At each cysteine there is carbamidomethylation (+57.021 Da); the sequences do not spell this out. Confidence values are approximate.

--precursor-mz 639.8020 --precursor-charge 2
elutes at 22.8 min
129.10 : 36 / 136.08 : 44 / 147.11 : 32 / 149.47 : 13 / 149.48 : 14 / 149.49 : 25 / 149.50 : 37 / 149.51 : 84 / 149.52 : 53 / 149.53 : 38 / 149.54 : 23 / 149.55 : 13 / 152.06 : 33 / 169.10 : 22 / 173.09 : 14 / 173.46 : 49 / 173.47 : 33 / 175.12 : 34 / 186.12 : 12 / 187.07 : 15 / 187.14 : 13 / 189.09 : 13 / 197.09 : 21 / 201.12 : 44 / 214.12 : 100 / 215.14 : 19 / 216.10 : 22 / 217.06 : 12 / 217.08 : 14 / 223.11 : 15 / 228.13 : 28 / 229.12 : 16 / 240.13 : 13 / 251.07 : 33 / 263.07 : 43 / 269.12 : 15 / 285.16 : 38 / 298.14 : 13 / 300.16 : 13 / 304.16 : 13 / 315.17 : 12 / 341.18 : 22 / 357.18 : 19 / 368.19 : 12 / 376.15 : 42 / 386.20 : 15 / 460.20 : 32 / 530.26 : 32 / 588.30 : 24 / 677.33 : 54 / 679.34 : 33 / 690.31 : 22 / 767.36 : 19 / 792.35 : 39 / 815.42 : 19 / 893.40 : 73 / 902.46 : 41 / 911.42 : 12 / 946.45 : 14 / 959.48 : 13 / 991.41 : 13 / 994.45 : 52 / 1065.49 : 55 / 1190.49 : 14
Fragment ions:
214.12: b2+
893.40: y7+
1065.49: y9+
677.33: y5+
994.45: y8+
792.35: y6+
285.16: b3+
175.12: y1+
530.26: y4+
197.09: b2-NH3+
386.20: b4+
304.16: y2+
368.19: b4-H2O+
186.12: a2+
Candidate: VNATTDFPEER, 99%
Modifications: none
Calculated mass: 1277.5888 Da
Error: +0.5 ppm
Explained intensity: 31%
Backbone bonds with an ion: 8 of 10
Residues whose order the peaks leave open: V1-N2, P8-E9

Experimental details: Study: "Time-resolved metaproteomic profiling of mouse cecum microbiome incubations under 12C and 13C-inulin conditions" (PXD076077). Mouse cecal microbial communities were incubated anaerobically in diluted medium with inulin, either unlabeled or uniformly 13C-labeled, to trace substrate assimilation into proteins by proteomic stable isotope probing. Samples were taken over a 24-hour time course (0–24 h) with biological replicates and analysed by label-free metaproteomics. For digestion, trypsin was used. Note that the data were acquired on Orbitrap Fusion with HCD fragmentation.